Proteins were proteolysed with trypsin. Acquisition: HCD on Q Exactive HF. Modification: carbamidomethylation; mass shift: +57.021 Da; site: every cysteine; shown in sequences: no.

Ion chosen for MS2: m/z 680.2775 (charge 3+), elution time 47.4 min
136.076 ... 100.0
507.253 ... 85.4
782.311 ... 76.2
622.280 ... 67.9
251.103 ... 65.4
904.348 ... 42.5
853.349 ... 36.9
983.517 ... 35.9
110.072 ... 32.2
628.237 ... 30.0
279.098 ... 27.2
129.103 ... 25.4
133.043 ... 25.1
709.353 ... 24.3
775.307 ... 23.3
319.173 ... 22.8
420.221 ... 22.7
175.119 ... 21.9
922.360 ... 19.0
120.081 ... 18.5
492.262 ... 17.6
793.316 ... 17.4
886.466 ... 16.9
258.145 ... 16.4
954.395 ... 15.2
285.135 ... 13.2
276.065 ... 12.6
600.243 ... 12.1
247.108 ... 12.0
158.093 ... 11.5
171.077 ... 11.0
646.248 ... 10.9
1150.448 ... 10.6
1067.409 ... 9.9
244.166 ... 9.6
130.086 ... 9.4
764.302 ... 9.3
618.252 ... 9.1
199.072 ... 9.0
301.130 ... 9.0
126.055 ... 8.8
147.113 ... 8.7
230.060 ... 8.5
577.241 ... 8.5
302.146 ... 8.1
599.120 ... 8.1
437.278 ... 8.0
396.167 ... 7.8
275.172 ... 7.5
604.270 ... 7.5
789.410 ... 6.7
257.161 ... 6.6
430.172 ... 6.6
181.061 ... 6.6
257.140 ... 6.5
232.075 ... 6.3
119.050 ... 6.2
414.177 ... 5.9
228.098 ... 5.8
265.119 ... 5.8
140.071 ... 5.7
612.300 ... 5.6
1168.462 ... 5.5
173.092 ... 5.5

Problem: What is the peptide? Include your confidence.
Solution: ESEYHFEYTACDSTGSR (99%)

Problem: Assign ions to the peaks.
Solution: 136.076 = Y immonium; 507.253 = y5; 782.311 = y7; 622.280 = y6; 904.348 = b7-H2O; 853.349 = y8; 110.072 = H immonium; 628.237 = b5-H2O; 133.043 = C(cam) immonium; 775.307 = b6-H2O; 319.173 = y3; 420.221 = y4; 175.119 = y1; 922.360 = b7; 120.081 = F immonium; 793.316 = b6; 954.395 = y9; 285.135 = internal HF; 276.065 = internal CD; 247.108 = internal YT-H2O; 158.093 = y1-NH3; 646.248 = b5; 1067.409 = b8-H2O; 764.302 = y7-H2O; 618.252 = a5; 199.072 = b2-H2O; 301.130 = internal YH; 577.241 = internal EYHF; 302.146 = y3-NH3; 396.167 = internal HFE-H2O; 604.270 = y6-H2O; 430.172 = internal EYH; 257.140 = internal HF-CO; 232.075 = internal AC; 414.177 = internal HFE; 265.119 = internal YT; 1168.462 = b9-H2O; 173.092 = internal TA